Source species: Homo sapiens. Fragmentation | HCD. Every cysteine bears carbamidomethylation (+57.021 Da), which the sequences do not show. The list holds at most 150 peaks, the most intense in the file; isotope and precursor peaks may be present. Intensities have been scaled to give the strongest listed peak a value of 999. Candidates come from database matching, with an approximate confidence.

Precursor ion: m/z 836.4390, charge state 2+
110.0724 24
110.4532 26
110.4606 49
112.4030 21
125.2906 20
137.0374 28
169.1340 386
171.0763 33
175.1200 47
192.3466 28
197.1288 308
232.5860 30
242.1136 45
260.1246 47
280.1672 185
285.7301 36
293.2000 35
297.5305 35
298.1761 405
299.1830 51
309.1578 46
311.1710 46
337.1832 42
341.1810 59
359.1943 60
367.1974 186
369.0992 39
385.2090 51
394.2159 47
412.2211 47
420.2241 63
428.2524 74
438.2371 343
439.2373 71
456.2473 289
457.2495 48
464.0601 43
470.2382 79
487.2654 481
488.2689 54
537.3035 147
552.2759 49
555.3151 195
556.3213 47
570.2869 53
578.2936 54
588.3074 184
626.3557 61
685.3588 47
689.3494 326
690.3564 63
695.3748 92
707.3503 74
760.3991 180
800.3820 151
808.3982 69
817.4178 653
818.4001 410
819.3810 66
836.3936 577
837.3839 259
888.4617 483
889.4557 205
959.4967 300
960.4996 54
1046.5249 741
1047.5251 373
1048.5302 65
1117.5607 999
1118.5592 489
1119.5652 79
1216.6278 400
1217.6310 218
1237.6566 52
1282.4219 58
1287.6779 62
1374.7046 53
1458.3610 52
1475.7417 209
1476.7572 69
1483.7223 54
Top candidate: PVTSAVASAAGATTPSQR [almost certain, 99%]
Modified residues: none; Cleavages seen: 14 of 17; Protein match: Ataxin-1 (ATXN1, P54253); Species: Homo sapiens; Residues whose order the peaks leave open: P1-V2, P15-Q17
Peak assignments: 169.13 a2, 175.12 y1, 197.13 b2, 242.11 int TSA-18, 260.12 int TSA, 280.17 b3-18, 298.18 b3, 359.19 int VTSA, 367.20 b4-18, 385.21 b4, 428.25 a5, 438.24 b5-18, 439.24 b5-18 isotope, 456.25 b5, 457.25 b5 isotope, 470.24 y4-17, 487.27 y4, 488.27 y4 isotope, 537.30 b6-18, 555.32 b6, 556.32 b6 isotope, 588.31 y5, 626.36 b7, 689.35 y6, 690.36 y6 isotope, 695.37 b8-18, 760.40 y7, 800.38 y8-17, 817.42 y8, 888.46 y9, 959.50 y10, 960.50 y10 isotope, 1046.52 y11, 1047.53 y11 isotope, 1048.53 y11 2nd isotope, 1117.56 y12, 1118.56 y12 isotope, 1119.57 y12 2nd isotope, 1216.63 y13, 1217.63 y13 isotope, 1287.68 y14, 1374.70 y15, 1475.74 y16, 1476.76 y16 isotope